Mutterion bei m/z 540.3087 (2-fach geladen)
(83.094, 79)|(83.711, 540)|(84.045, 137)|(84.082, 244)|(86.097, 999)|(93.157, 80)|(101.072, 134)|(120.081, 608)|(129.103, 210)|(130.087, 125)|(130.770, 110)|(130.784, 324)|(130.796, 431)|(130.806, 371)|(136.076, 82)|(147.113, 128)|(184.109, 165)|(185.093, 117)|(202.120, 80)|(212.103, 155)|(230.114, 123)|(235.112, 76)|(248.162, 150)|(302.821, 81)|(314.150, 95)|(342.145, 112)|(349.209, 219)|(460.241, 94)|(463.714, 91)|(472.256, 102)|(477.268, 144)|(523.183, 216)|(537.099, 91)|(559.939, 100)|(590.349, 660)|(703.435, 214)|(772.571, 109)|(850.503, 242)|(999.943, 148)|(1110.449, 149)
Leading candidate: QTFLLQTTK 0.99
Molecular formula: C49H82N12O15
Theoretical neutral mass: 1078.6023 Da
Bond coverage: 7 of 8
Source protein: Metastasis-associated protein MTA2 (MTA2, O94776)
Precursor neutral mass: 1078.603 Da
Order not shown by the fragments: Q1-T2
Peaks accounted for:
| m/z | ion |
|---|---|
| 147.113 | y1 |
| 248.162 | y2 |
| 349.209 | y3 |
| 477.268 | y4 |
| 590.349 | y5 |
| 703.435 | y6 |
| 850.503 | y7 |
| 230.114 | b2 |
| 129.103 | y1-H2O |
| 130.087 | y1-NH3 |
| 460.241 | y4-NH3 |
| 212.103 | b2-H2O |
| 472.256 | b4-H2O |
| 101.072 | a1 |
| 202.120 | a2 |
| 84.045 | immonium Q-NH3 |
| 84.082 | immonium K-NH3 |
| 86.097 | immonium L/I |
| 120.081 | immonium F |

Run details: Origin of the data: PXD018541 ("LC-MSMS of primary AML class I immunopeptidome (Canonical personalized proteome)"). The sample material stems from Homo sapiens. Experimental condition: material: leukemic blasts; clinical group: acute myeloid leukemia; extract: MHC class I peptides. Protease digestion: not performed. Data were collected on Q Exactive HF.